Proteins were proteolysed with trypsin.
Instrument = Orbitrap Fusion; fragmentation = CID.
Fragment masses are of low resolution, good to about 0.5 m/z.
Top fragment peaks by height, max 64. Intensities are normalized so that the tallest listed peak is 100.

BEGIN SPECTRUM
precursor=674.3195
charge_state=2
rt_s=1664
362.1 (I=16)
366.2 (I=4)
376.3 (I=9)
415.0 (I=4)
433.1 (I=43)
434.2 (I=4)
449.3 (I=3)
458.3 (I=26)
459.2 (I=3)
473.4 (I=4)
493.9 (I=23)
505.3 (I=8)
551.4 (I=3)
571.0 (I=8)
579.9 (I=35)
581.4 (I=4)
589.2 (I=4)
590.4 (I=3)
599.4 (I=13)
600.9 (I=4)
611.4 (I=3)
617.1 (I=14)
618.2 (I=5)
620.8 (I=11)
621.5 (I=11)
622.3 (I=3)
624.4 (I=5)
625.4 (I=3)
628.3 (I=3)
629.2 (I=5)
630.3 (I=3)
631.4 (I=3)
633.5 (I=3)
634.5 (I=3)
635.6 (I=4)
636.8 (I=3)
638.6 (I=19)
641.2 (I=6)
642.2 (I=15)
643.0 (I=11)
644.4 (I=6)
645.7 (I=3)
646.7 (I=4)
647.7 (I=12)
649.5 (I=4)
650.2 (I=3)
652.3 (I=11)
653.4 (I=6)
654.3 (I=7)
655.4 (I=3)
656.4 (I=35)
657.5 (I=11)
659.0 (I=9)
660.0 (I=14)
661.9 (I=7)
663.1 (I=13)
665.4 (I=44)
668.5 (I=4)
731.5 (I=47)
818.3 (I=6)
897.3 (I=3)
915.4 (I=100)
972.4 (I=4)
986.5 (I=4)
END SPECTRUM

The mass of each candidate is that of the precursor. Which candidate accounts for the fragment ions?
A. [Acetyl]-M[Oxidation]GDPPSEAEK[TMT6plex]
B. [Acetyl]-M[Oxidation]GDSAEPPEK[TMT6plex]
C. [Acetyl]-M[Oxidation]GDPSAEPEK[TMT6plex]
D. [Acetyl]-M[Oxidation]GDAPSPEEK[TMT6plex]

D; [Acetyl]-M[Oxidation]GDAPSPEEK[TMT6plex]. b and y ions matched: 10 for A, 11 for B, 11 for C and 15 for D.

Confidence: confident, 99%
Fragment matches: 376.3 is y1, 505.3 is y2, 731.5 is y4, 915.4 is y6, 458.3 is y6^2+, 986.5 is y7, 493.9 is y7^2+, 579.9 is y9^2+, 362.1 is b3, 433.1 is b4, 617.1 is b6, 972.4 is b9, 415.0 is b4-18, 589.2 is a6, 665.4 is precursor-18^2+, 434.2 is b4 isotope, 618.2 is b6 isotope